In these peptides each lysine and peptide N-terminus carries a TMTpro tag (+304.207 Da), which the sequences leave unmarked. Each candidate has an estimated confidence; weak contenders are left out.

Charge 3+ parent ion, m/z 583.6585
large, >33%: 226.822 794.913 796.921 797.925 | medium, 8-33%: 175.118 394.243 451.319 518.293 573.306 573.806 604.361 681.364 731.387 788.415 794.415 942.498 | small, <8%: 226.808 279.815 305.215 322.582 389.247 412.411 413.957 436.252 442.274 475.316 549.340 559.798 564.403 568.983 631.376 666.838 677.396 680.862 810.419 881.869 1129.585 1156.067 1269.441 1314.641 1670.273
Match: LGEWGDRIETIR
Conf.: 0.99
Alternative assignments: none
PTMs: only the fixed ones; Calculated mass: 1747.9542 Da; Matched intensity: 26%; Backbone bonds with an ion: 8 of 11; Organism: Bdellovibrio bacteriovorus; Measured neutral mass: 1747.954 Da
Explained peaks:
175.118,y1
305.215,intact tag
389.247,y3
394.243,y6^2+
475.316,b2
518.293,y4
559.798,b7^2+
573.306,y9^2+
604.361,b3
631.376,y5
680.862,b9^2+
731.387,b10^2+
942.498,y8-NH3
1314.641,y11-NH3

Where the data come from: Taxon: Bdellovibrio bacteriovorus HD100. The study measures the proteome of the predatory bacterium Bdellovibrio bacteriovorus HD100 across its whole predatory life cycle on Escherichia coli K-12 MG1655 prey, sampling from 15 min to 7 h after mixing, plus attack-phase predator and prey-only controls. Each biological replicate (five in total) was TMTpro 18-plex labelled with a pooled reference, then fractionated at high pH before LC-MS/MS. Conditions of this sample: strain: HD100 and K-12 MG1655; material: cell pellet; genotype: wild type; medium: Ca/HEPES buffer. Protein digestion was performed with trypsin. Acquisition was done on Orbitrap Fusion Lumos.